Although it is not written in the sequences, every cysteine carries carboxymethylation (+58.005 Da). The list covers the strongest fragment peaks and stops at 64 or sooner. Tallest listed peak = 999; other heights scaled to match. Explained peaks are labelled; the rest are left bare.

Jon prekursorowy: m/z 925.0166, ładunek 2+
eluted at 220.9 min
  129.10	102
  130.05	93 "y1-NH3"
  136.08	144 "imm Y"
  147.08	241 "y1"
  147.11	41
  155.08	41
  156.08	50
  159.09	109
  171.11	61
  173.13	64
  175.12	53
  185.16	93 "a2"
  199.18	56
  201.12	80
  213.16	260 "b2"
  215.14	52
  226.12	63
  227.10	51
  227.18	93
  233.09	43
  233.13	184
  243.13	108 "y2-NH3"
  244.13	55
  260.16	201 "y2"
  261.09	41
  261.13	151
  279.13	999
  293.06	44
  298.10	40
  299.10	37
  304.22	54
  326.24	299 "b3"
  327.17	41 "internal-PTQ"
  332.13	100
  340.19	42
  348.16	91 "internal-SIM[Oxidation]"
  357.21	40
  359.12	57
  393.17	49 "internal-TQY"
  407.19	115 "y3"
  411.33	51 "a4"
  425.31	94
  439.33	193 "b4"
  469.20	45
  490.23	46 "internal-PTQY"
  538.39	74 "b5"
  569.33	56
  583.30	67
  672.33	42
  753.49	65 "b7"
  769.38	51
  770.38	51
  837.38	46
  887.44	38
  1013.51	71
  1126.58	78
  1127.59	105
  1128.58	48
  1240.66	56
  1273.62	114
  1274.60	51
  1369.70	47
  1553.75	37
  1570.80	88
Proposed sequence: VIILVNTPTQYSIM[Oxidation]IQ, probability 0.99
Chemical formula: C84H141N19O25S; Monoisotopic mass: 1848.0067 Da; Matched intensity: 35%; Measured neutral mass: 1848.019 Da; Specificity: one end was not made by the enzyme; Residues the ladder does not order: V1-I2, N6-T7, P8-I13

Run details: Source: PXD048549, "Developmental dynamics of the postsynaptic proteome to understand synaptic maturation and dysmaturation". Organisms in this study: Callithrix jacchus and Mus musculus. The study tracks how the protein composition of the postsynaptic density changes during brain development in mice (2 to 12 weeks) and common marmosets (0 to 24 months) using label-free proteomics of purified postsynaptic density fractions. This dataset holds a single marmoset brain run, so it supports no within-dataset comparison. Sample details: health: normal; time: adult; extract: postsynaptic density fraction. The peptides come from proteins digested with trypsin. Instrument and fragmentation method: Q Exactive HF-X, HCD.